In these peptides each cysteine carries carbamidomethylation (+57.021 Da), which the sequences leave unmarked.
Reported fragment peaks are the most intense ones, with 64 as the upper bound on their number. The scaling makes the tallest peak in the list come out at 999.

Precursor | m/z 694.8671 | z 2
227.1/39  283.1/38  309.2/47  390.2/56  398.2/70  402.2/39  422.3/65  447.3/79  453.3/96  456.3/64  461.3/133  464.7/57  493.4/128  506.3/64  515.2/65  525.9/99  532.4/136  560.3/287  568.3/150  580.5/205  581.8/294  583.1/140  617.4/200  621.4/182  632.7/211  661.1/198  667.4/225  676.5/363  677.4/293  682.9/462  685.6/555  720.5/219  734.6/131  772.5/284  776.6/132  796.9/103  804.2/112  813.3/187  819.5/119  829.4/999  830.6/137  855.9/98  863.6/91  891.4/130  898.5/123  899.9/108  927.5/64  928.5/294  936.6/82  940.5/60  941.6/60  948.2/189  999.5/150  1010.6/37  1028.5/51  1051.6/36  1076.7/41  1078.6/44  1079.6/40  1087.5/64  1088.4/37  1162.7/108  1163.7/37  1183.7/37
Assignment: LLYAVGGFDGTNR[Label:13C(6)] 99%
Modifications: a heavy SILAC label on R13
Formula: C56[13C]6H95N17O19
Share of listed intensity explained: 44%
Bonds covered: 7 of 12
Protein match: Kelch-like ECH-associated protein 1 (KEAP1, Q14145)
Residues: 471-483
Taxon: Homo sapiens
Observed mass: 1387.720 Da
Stretches of unproven order: G7-F8, G10-R13
Annotation: 227.1 -> b2, 390.2 -> b3, 453.3 -> y4, 461.3 -> b4, 464.7 -> y9^2, 532.4 -> a5, 560.3 -> b5, 568.3 -> y5, 581.8 -> y11^2, 617.4 -> b6, 685.6 -> precursor-18^2, 772.5 -> y7, 829.4 -> y8, 830.6 -> y8 iso1, 928.5 -> y9, 936.6 -> b9, 999.5 -> y10, 1076.7 -> b11-18, 1162.7 -> y11, 1163.7 -> y11 iso1

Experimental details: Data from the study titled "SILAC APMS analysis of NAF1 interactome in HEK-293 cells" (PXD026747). The sample was taken from Homo sapiens. Conditions of this sample: strain: Flp-In T-REx 293; material: cells; time: 3 h induction. Peptides were generated by digestion with trypsin. What were the spectra measured on? LTQ Orbitrap Elite. Fragments were measured at unit resolution, so match them within 0.5 m/z.